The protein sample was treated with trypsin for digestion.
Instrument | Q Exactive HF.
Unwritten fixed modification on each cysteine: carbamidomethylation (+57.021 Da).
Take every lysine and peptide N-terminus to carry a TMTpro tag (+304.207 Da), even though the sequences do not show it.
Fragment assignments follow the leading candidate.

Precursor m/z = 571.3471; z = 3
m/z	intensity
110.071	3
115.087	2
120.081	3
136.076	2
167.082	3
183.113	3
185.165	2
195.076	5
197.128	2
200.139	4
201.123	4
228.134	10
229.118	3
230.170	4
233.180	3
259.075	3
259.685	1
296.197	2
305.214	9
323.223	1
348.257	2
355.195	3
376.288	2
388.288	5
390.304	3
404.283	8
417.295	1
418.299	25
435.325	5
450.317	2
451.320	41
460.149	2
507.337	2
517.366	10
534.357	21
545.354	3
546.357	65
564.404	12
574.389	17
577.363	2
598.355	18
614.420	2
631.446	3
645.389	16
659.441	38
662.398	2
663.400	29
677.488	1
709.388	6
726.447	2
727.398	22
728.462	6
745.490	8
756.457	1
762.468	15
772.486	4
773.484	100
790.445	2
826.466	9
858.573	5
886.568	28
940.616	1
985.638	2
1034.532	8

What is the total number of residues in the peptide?
It has 9 residues.

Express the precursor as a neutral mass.
Result 1711.019 Da; calc: (m/z − 1.00728) × 3.

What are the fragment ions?
200.139 int LN-28, 201.123 int VE-28, 228.134 int LN, 229.118 int VE, 305.214 tag ion, 355.195 y3-18^2, 390.304 a1, 418.299 b1, 451.320 y1, 534.357 y2-64, 546.357 b2, 598.355 y2, 631.446 a3, 659.441 b3, 663.400 y3-64, 709.388 y3-18, 727.398 y3, 745.490 a4, 756.457 b4-17, 762.468 y4-64, 773.484 b4, 826.466 y4, 858.573 a5, 886.568 b5, 985.638 b6

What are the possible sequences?
1) LQLNIVEM[Oxidation]K | 99%